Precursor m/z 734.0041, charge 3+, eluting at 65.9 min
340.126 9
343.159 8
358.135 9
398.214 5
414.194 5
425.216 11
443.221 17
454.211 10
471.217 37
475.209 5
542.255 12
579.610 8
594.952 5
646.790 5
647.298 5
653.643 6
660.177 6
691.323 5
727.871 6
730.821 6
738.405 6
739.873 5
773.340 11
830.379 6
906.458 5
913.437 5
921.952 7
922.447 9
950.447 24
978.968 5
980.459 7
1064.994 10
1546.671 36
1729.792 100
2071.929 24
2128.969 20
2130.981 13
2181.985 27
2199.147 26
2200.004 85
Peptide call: AGN[+0.9840]GGIAISFC[+57.0215]GKDEEPYWK [85%]
Modified residues: deamidation on N3 and carbamidomethylation on C11 | Formula: C98H142N24O32S | Mass error: -1.7 ppm | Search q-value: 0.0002 | Measured neutral mass: 2198.990 Da
Peak identities:
773.340  y12++
1729.792  y14 +AI
921.952  y15++ +I
950.447  y16++ +G
978.968  y17++ +G
2071.929  y18 +N[+0.9840]
691.323  y18+++
2128.969  y19 +G
1064.994  y19++
358.135  b5
471.217  b6 +I
542.255  b7 +A
475.209  y7-NH3++
913.437  y15-NH3++
340.126  b5-H2O
730.821  b15-H2O++
2200.004  parent
343.159  N[+0.9840]GGI internal
922.447  y15++ isotope

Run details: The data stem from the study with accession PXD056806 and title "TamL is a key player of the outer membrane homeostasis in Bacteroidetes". Sample source (organism): Flavobacterium johnsoniae. Sample details: medium: CYE medium. Proteolysis was carried out with trypsin. Mass spectrometer used: timsTOF Pro.